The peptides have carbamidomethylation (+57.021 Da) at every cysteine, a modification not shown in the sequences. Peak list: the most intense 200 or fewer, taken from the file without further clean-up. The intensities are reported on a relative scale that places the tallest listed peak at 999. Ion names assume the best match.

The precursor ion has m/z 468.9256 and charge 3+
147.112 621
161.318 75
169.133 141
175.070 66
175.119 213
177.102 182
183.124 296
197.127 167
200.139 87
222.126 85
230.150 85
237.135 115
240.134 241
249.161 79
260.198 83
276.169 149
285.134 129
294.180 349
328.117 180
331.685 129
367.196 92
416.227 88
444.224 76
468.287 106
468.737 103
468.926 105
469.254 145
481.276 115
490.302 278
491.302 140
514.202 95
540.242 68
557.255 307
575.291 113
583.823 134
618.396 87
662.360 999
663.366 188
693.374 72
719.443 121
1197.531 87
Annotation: 147.112 (y1); 294.180 (y2); 197.127 (y3^2+); 490.302 (y4); 618.396 (y5); 719.443 (y6); 481.276 (y9^2+); 240.134 (b2); 444.224 (b4); 276.169 (y2-18); 222.126 (b2-18); 416.227 (a4); 468.926 (precursor^3+); 491.302 (y4 isotope)
Candidate sequences:
1) [-17.0265]-QKGFGGQTKPVFK, very strong
Modified residues: cyclisation to pyroglutamate on the N-terminus
Chemical formula: C66H101N17O17
Calculated monoisotopic mass: 1403.7561 Da
Precursor mass error: -0.8 ppm
Bonds covered: 8 of 12
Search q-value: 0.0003
Observed mass: 1403.755 Da
Order not fixed by the main ion series: Q1-K2, G3-F4, G5-Q7

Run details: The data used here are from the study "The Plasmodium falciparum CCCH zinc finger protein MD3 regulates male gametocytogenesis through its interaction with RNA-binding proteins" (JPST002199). The sample: organism: Plasmodium falciparum. Protease: trypsin. Which fragmentation method? HCD.